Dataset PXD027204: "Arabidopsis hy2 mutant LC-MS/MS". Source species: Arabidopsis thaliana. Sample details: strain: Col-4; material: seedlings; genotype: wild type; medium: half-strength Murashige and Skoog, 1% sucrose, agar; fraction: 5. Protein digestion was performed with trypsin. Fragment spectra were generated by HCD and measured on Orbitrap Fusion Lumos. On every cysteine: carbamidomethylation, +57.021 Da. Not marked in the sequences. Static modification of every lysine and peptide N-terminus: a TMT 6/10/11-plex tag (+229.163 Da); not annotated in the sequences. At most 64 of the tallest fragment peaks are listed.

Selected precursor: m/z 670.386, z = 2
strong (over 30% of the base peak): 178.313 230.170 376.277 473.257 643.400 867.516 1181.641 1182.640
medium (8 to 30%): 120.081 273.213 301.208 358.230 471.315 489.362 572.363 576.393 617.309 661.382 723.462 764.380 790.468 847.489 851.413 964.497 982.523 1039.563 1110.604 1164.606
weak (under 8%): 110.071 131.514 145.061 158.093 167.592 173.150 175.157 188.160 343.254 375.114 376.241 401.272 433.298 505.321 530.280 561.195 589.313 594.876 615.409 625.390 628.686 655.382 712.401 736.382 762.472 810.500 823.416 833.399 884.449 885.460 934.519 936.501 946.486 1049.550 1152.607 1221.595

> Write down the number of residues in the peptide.
Number of residues: 9.

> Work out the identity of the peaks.
376.28 [y1 +K], 489.36 [y2 +L], 576.39 [y3 +S], 723.46 [y4 +F], 810.50 [y5 +S], 867.52 [y6 +G], 1039.56 [y8 +GD], 301.21 [b1 +A], 358.23 [b2 +G], 473.26 [b3 +D], 530.28 [b4 +G], 617.31 [b5 +S], 764.38 [b6 +F], 851.41 [b7 +S], 964.50 [b8 +L], 833.40 [b7-H2O], 946.49 [b8-H2O], 273.21 [a1], 589.31 [a5], 736.38 [a6], 823.42 [a7], 936.50 [a8], 661.38 [precursor-H2O^2], 145.06 [internal GS], 120.08 [Imm-F], 230.17 [tag ion]

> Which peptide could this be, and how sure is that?
AGDGSFSLK (prob. 0.99)

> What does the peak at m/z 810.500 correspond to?
The ion at m/z 810.500 is y5, corresponding to the last 5 residues (SFSLK), charge 1+.